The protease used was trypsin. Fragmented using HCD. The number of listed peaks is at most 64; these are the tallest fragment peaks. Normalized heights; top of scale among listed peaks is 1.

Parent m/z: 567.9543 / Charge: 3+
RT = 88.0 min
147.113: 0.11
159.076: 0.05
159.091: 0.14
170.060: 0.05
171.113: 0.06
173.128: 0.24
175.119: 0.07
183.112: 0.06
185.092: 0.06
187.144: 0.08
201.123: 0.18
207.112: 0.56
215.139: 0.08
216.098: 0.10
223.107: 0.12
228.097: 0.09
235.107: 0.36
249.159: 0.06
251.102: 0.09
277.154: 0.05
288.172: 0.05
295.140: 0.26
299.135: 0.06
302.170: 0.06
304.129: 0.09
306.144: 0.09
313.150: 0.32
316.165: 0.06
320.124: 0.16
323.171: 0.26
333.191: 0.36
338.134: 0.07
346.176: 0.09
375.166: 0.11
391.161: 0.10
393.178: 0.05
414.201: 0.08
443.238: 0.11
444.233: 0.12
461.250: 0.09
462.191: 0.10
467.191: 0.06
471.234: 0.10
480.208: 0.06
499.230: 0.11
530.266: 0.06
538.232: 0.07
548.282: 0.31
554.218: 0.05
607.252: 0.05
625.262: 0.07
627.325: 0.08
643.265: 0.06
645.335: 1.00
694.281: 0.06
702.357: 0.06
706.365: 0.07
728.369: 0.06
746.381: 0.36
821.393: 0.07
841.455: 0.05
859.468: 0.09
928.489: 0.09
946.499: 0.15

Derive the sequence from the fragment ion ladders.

The neutral mass is 1700.841 Da for the 3+ precursor at m/z 567.9543.

From a start of water plus a proton (19.018), the y ions read from the C-terminal end:
y1 147.113: +128.095 = K
y2 333.191: +186.078 = W
y3 461.250: +128.059 = Q
y4 548.282: +87.032 = S
y5 645.335: +97.053 = P
y6 746.381: +101.046 = T
y7 859.468: +113.087 = L/I
y8 946.499: +87.031 = S
Gap from the last y ion to MH+: 755.35 = a gap (residues unknown)

Stepping through the b ions from the N-terminus, beginning from a proton (1.007):
b2 235.107: +234.100 = a gap (could be A + Y, or F + S, or H + P, in either order)
b3 306.144: +71.037 = A
b4 393.178: +87.034 = S
b5 480.208: +87.030 = S
b6 643.265: +163.057 = Y

Across the two ladders, b 643.265 to the complement of y 946.499: 113.09 = L/I

Reading, N- to C-terminus: [234.100 Da]ASSYLSLTPSQWK (unresolved stretches are given as masses). Any L could be I.

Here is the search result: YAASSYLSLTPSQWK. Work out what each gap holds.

Gap 234.100 -> YA (234.100)
Peptide mass: 1700.841 Da (calculated).

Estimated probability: 99%
Annotated peaks:
147.11	y1
333.19	y2
461.25	y3
548.28	y4
645.34	y5
323.17	y5^2+
746.38	y6
859.47	y7
946.50	y8
235.11	b2
306.14	b3
393.18	b4
480.21	b5
643.27	b6
316.17	y2-NH3
443.24	y3-H2O
530.27	y4-H2O
627.33	y5-H2O
728.37	y6-H2O
841.46	y7-H2O
928.49	y8-H2O
375.17	b4-H2O
625.26	b6-H2O
207.11	a2
159.08	int(AS)
173.13	int(LS-CO)
183.11	int(LS-H2O)
185.09	int(PS)
187.14	int(LT-CO)
201.12	int(LS)
215.14	int(LT)
216.10	int(SQ)
223.11	int(SY-CO)
249.16	int(YL-CO)
251.10	int(SY)
277.15	int(YL)
295.14	int(PSQ-H2O)
302.17	int(SLT)
313.15	int(PSQ)
320.12	int(SSY-H2O)
338.13	int(SSY)
414.20	int(TPSQ)
499.23	int(PSQW)
159.09	imm(W)